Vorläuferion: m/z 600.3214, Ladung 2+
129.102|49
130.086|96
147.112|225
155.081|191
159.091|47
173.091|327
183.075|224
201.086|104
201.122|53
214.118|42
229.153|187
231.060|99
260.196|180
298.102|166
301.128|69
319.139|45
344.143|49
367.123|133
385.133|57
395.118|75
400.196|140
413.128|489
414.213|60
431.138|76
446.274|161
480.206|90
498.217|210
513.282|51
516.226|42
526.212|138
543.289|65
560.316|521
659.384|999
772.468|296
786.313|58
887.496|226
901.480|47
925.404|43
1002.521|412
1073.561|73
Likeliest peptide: VAQLDQLLHY
ID confidence: about even, 60%
Alternatives: none in contention
Identified fragments:
* 301.128 = y2-H2O+
* 319.139 = y2+
* 414.213 = y3-H2O+
* 901.480 = y7+

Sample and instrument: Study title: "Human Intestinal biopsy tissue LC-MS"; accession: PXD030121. Sample organism: Homo sapiens. The sample: material: colon biopsy tissue; clinical group: severe ulcerative colitis; treatment: none (no infliximab history). The enzyme used for digestion was trypsin. Note that the data were acquired on Orbitrap Exploris 480 with HCD fragmentation.